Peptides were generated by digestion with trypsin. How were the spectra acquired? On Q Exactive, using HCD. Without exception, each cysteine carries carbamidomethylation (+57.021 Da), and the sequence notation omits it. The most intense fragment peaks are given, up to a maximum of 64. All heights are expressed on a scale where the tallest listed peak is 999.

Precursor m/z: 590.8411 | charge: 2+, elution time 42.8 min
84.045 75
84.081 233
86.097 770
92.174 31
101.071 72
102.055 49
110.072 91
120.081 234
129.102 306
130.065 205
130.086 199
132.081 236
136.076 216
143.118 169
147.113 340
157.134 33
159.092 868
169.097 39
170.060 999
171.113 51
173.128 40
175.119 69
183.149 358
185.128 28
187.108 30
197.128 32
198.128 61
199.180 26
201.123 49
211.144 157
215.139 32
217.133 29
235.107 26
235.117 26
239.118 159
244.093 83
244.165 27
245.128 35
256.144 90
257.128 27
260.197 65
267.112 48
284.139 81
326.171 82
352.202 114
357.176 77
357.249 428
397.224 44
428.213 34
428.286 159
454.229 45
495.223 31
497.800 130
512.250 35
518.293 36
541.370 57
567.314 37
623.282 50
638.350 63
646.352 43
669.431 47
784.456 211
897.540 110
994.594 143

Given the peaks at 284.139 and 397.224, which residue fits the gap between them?
The peaks are 113.085 apart, matching leucine or isoleucine (L/I) with residue mass 113.084.

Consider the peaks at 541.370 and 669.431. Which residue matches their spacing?
The residue mass of glutamine (Q) is 128.059, which matches the gap of 128.061.

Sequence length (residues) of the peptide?
Its length is 10 residues.

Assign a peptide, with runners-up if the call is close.
WPIDQLAPIK
Confidence in the match: 99%

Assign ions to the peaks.
imm. Q-NH3 = 84.05; imm. K-NH3 = 84.08; imm. L/I = 86.10; imm. Q = 101.07; y1-H2O = 129.10; y1-NH3 = 130.09; y1 = 147.11; internal-LA-CO = 157.13; imm. W = 159.09; internal-AP = 169.10; internal-PI-CO = 183.15; internal-LA = 185.13; internal-PI = 211.14; internal-DQ = 244.09; a2 = 256.14; y2 = 260.20; b2 = 284.14; internal-PID = 326.17; internal-IDQ = 357.18; y3 = 357.25; b3 = 397.22; internal-DQLA = 428.21; y4 = 428.29; internal-PIDQ = 454.23; y9++ = 497.80; b4 = 512.25; y5 = 541.37; internal-PIDQL = 567.31; b5-NH3 = 623.28; internal-PIDQLA = 638.35; y6 = 669.43; y7 = 784.46; y8 = 897.54; y9 = 994.59

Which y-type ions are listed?
y1, y2, y3, y4, y5, y6, y7, y8 and y9.

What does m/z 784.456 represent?
That's y7 at m/z 784.456, in other words the last 7 residues (DQLAPIK), charge 1+.